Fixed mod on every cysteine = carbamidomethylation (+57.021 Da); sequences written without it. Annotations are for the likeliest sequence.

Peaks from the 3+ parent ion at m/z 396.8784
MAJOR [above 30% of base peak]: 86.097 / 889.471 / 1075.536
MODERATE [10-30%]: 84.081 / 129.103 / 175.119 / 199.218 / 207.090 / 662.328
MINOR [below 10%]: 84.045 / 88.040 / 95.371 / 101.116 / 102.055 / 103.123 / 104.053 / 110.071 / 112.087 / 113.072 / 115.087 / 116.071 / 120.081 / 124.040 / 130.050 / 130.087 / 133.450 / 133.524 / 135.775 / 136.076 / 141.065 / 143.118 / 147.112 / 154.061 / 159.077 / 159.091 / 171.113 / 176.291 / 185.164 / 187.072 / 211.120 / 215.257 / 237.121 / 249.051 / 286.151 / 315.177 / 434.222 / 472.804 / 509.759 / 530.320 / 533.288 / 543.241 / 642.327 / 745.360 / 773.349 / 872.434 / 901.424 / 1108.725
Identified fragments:
175.119	y1
434.222	y3
533.288	y4
662.328	y5
889.471	y7
509.759	y8^2+
1075.536	y9
171.113	b2
286.151	y2-17
872.434	y7-17
143.118	a2
159.077	internal-GE-28
187.072	internal-GE
84.045	Imm-E-18
86.097	Imm-L/I
102.055	Imm-E
104.053	Imm-M
112.087	Imm-R-17
Possible identities:
  IGEAREVMQR	0.99
PTMs: none; Molecular formula: C48H85N17O16S; Calculated mass: 1187.6081 Da; Share of listed intensity explained: 68%; Bonds covered: 7 of 9; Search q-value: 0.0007; Residues whose order the peaks leave open: A4-R5, M8-Q9

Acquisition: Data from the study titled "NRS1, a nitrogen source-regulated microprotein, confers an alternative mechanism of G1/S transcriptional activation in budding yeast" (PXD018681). Sample from Saccharomyces cerevisiae. Experimental condition: strain: S288C (BY4741); material: cells; extract: anti-MYC immunoprecipitate. Proteins were subjected to digestion with trypsin. Instrument | Q Exactive HF.